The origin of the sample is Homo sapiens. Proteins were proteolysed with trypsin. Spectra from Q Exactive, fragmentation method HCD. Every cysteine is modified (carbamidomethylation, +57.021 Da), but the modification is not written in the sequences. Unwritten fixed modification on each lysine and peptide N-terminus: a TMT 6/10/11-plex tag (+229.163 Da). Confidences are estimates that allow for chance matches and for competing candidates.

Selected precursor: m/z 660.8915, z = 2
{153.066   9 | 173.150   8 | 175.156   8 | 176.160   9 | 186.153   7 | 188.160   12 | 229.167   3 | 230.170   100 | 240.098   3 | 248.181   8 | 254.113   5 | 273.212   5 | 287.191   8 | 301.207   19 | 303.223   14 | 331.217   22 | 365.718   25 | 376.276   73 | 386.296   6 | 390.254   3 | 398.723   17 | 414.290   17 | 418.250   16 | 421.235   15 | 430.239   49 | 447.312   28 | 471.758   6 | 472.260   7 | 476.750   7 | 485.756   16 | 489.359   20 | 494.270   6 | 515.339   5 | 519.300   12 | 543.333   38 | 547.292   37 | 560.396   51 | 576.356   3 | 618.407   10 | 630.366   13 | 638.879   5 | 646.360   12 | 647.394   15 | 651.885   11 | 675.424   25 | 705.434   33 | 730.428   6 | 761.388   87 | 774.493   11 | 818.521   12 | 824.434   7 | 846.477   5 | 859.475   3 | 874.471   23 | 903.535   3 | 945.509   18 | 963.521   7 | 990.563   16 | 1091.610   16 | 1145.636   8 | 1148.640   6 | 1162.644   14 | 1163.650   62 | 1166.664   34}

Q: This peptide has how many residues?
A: It contains 8 residues.

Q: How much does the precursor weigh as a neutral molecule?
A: Result 1319.768 Da; calc: (m/z − 1.00728) × 2.

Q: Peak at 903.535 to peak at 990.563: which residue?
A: The separation is 87.028, consistent with serine (S) at residue mass 87.032.

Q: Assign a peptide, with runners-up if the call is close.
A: TSEVDLAK
Match confidence: 0.99

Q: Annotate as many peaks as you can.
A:
230.170	intact tag
303.223	a1
331.217	b1
376.276	y1
390.254	a2
418.250	b2
447.312	y2
519.300	a3
547.292	b3
560.396	y3
646.360	b4
651.885	prec-H2O(2+)
675.424	y4
761.388	b5
774.493	y5
846.477	a6
874.471	b6
903.535	y6
945.509	b7
990.563	y7

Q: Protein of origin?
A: Programmed cell death 6-interacting protein (PDCD6IP, Q8WUM4), residues 12 to 19.

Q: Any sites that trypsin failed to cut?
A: No, none.

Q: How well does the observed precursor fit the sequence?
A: The m/z calculates to 660.8924, so the error is -1.3 ppm.